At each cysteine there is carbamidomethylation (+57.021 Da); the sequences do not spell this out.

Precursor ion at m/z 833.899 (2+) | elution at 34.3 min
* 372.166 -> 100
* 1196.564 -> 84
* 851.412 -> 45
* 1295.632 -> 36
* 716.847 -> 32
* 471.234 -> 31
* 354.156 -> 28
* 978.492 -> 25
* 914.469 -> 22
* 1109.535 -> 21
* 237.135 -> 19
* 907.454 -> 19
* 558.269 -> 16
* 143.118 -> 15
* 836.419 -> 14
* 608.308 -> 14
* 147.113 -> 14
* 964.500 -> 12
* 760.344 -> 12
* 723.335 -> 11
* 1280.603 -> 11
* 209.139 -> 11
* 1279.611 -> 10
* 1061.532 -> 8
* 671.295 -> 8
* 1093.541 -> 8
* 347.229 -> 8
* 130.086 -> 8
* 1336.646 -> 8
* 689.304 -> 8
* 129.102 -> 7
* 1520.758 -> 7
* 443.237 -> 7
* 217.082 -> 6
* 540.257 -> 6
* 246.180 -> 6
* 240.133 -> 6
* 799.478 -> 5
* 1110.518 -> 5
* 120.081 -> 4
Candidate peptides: {"SFHVSMAALDCTTVK": "near certain"}
Modifications: only the fixed ones
Molecular formula: C71H115N19O23S2
Share of listed intensity explained: 76%
Backbone bonds with an ion: 12 of 14
Source protein: FK506-binding protein (NEZAVI_LOCUS6572, A0A9P0MEG7)
Species: Nezara viridula
Observed mass: 1665.783 Da
Residues the ladder does not order: S1-F2, C11-T12
Assigned peaks: 120.081: imm(F) | 129.102: y1-H2O | 130.086: y1-NH3 | 147.113: y1 | 209.139: int(HV-CO) | 237.135: int(HV) | 246.180: y2 | 347.229: y3 | 354.156: b3-H2O | 372.166: b3 | 443.237: a4 | 471.234: b4 | 540.257: b5-H2O | 558.269: b5 | 608.308: y5 | 671.295: b6-H2O | 689.304: b6 | 716.847: y13 2+ | 723.335: y6 | 760.344: b7 | 836.419: y7 | 907.454: y8 | 978.492: y9 | 1109.535: y10 | 1196.564: y11 | 1295.632: y12

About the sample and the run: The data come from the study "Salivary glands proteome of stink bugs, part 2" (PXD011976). Origin (species): Nezara viridula. Proteolysis: trypsin. The peptides were measured on Q Exactive Plus.